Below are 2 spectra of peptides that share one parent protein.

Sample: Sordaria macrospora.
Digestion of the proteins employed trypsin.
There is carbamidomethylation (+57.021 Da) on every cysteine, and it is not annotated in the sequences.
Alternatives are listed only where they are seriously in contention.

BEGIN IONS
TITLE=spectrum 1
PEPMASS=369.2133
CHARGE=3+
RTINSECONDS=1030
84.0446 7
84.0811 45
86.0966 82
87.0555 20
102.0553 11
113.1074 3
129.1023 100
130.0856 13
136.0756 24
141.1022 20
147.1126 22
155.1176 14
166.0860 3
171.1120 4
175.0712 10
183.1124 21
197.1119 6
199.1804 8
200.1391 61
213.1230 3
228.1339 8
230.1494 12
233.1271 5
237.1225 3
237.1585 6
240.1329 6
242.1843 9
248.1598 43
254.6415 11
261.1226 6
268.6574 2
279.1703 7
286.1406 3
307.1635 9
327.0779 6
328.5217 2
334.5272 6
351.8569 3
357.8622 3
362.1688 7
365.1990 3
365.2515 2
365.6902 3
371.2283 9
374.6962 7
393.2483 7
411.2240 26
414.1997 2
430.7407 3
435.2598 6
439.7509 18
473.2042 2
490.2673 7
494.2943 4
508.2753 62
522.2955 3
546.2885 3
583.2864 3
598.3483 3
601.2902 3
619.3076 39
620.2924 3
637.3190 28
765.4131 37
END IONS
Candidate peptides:
- NLLKEPYTK [confident, 99%]
Assigned peaks:
y1 +K: 147.1126
y2 +T: 248.1598
y3 +Y: 411.2240
y4 +P: 508.2753
y4 2+: 254.6415
y5 +E: 637.3190
y6 +K: 765.4131
y7 2+ +L: 439.7509
b2 +NL: 228.1339
y1-H2O: 129.1023
y1-NH3: 130.0856
y2-H2O: 230.1494
y3-H2O 2+: 197.1119
y4-H2O: 490.2673
y5-H2O: 619.3076
y5-NH3: 620.2924
y6-NH3 2+: 374.6962
a1: 87.0555
a2: 200.1391
int PY-CO: 233.1271
int LK: 242.1843
int PY: 261.1226
int PYT: 362.1688
int LKE: 371.2283
Imm-E-H2O: 84.0446
Imm-K-NH3: 84.0811
Imm-L/I: 86.0966
Imm-E: 102.0553
Imm-Y: 136.0756

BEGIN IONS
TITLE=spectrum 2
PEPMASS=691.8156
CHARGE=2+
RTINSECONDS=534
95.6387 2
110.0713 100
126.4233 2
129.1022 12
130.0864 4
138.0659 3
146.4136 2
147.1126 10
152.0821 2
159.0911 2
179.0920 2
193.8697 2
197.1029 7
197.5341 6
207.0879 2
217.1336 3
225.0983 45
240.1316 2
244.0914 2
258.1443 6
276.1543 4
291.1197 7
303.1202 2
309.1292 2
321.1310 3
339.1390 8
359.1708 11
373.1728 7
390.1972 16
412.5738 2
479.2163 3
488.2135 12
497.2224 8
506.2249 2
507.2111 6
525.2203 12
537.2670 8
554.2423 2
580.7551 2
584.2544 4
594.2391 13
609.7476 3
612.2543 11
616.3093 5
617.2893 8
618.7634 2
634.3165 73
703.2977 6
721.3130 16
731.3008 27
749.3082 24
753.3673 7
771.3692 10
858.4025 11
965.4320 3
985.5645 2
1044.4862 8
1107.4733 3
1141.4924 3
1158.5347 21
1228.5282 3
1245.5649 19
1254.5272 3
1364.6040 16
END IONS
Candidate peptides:
- HSNWSHPFNEK [confident, 99%]
Assigned peaks:
y1 +K: 147.1126
y2 +E: 276.1543
y3 +N: 390.1972
y4 +F: 537.2670
y5 +P: 634.3165
y6 +H: 771.3692
y7 +S: 858.4025
y8 +W: 1044.4862
y9 +N: 1158.5347
y10 +S: 1245.5649
b2 +HS: 225.0983
b3 +N: 339.1390
b4 +W: 525.2203
b5 +S: 612.2543
b6 +H: 749.3082
b8 2+ +PF: 497.2224
b9 +N: 1107.4733
b9 2+: 554.2423
b10 2+ +E: 618.7634
y1-H2O: 129.1022
y1-NH3: 130.0864
y2-H2O: 258.1443
y3-NH3: 373.1728
y5-H2O: 616.3093
y5-NH3: 617.2893
y6-H2O: 753.3673
y9-NH3: 1141.4924
y10-NH3: 1228.5282
b2-H2O: 207.0879
b3-H2O: 321.1310
b4-H2O: 507.2111
b5-H2O: 594.2391
b6-H2O: 731.3008
b8-H2O 2+: 488.2135
b10-H2O 2+: 609.7476
a2: 197.1029
a5: 584.2544
a6: 721.3130
int NE: 244.0914
int PFN: 359.1708
Imm-H: 110.0713
Imm-W: 159.0911

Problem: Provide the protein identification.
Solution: Reverse transcriptase domain-containing protein (SMACR_06591, A0A8S8ZYK5).

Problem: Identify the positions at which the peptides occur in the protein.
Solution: HSNWSHPFNEK (207-217), NLLKEPYTK (812-820).

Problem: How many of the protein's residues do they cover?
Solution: Of 888 residues, they cover 20 (2%).